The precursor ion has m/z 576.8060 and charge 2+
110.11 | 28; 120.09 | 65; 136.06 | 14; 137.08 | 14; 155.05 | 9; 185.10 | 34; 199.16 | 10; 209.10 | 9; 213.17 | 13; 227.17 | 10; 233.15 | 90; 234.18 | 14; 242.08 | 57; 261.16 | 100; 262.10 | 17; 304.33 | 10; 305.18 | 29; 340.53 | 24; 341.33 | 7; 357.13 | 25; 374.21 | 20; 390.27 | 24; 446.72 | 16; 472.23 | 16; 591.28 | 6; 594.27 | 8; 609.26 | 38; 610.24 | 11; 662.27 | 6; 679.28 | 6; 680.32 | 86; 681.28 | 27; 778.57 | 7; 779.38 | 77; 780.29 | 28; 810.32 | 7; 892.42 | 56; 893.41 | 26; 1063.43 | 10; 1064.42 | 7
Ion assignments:
b2	261.16
a2	233.15
y6	680.32
y7	779.38
y2	242.08
y8	892.42
y5	609.26
y1	185.10
y5²⁺	305.18
immonium H	110.11
y7+i	780.29
y6+i	681.28
y3	357.13
y7²⁺	390.27
y6²⁺	340.53
b3	374.21
y4	472.23
y8²⁺	446.72
y5+i	610.24
b7-H2O	778.57
y6-H2O	662.27
y5-H2O	591.28
Likeliest peptide: FLIVAHDDGR[Label:13C(6)15N(4)], 0.99
Mods: a heavy SILAC label on R10
Calculated monoisotopic mass: 1151.5963 Da
Intensity explained: 76%
Cleavages seen: 8 of 9
Taxon: Homo sapiens
Measured neutral mass: 1151.597 Da
Residues the ladder does not order: F1-L2

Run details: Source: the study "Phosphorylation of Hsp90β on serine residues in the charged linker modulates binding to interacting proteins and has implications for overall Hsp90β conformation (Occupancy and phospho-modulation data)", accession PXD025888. The specimen is from Homo sapiens. MS/MS acquired on Orbitrap Fusion. Expect fragment mass errors of up to 0.5 m/z.